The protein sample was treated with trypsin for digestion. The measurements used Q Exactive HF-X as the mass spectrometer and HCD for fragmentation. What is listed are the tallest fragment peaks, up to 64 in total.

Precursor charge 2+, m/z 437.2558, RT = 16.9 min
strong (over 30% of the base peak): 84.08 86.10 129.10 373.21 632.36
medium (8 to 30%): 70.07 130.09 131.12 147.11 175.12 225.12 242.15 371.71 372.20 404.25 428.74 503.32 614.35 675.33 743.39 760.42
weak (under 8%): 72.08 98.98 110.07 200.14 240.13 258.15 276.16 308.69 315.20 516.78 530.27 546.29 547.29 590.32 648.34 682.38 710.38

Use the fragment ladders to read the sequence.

The neutral mass of the precursor (m/z 437.2558, 2+) is 872.497 Da.

y series from the C-terminal end, starting value H2O + H+ (19.018):
y1 147.11: +128.09 = K
y2 276.16: +129.05 = E
y3 404.25: +128.09 = K
y4 503.32: +99.07 = V
y5 632.36: +129.04 = E
y6 760.42: +128.06 = Q
From the end of the y ladder to the whole peptide (MH+): 113.08 = L/I

Matched peptide: LQEVKEK. Calculated mass: 872.497 Da. Telling L from I takes more than these masses.

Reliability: 0.99
Identified fragments: y1 147.11, y2 276.16, y3 404.25, y4 503.32, y5 632.36, y6 760.42, b2 242.15, y1-H2O 129.10, y1-NH3 130.09, y2-H2O 258.15, y5-H2O 614.35, y6-NH3 743.39, y6-H2O 2+ 371.71, y6-NH3 2+ 372.20, b2-NH3 225.12, b6-NH3 710.38, precursor-NH3 2+ 428.74, Imm-V 72.08, Imm-K-NH3 84.08, Imm-L/I 86.10